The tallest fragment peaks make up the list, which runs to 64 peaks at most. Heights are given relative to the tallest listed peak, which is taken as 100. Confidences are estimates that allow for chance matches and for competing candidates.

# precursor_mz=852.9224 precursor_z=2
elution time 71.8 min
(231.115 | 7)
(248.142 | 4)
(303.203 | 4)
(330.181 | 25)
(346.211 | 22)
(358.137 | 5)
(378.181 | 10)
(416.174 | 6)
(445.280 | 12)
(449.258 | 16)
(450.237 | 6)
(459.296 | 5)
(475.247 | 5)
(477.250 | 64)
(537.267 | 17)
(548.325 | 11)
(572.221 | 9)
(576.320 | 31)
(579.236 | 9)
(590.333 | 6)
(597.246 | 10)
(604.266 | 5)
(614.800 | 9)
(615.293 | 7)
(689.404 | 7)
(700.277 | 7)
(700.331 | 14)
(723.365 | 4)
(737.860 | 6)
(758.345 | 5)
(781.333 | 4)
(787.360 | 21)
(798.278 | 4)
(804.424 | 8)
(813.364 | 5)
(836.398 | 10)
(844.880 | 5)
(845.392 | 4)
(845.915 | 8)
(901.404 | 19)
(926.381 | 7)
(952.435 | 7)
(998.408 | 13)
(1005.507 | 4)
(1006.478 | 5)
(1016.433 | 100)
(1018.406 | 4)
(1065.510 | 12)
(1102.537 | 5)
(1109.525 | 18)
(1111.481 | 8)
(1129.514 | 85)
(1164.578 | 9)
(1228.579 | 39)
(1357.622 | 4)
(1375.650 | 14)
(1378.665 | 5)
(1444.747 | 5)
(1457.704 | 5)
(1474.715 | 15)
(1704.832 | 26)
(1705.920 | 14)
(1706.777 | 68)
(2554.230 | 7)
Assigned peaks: 303.203 y3 +VGK, 450.237 y4 +M[Oxidation], 537.267 y5 +S, 700.331 y6 +Y, 787.360 y7 +S, 901.404 y8 +N, 1016.433 y9 +D, 1129.514 y10 +I, 1228.579 y11 +V, 614.800 y11²⁺, 1375.650 y12 +F, 1474.715 y13 +V, 737.860 y13²⁺, 231.115 b2 +MV, 330.181 b3 +V, 477.250 b4 +F, 576.320 b5 +V, 689.404 b6 +I, 804.424 b7 +D, 1005.507 b9 +NS, 723.365 y7-CH4SO, 952.435 y9-CH4SO, 998.408 y9-H2O, 1065.510 y10-CH4SO, 1164.578 y11-CH4SO, 1357.622 y12-H2O, 1457.704 y13-NH3, 449.258 a4, 548.325 a5, 1704.832 prec, 346.211 int. VVF, 445.280 int. VVFV, 459.296 int. VFVI
Suggested sequence: MVVFVIDNSYSM[Oxidation]VGK
How sure: near certain
Mods: oxidation on M12; Precursor mass error: +2.3 ppm; Cleavages seen: 11 of 14; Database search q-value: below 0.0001; Order not fixed by the main ion series: M1-V2, V13-K15

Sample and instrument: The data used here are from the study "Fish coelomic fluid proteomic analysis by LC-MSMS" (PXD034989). The sample was digested using trypsin. Run on timsTOF Pro.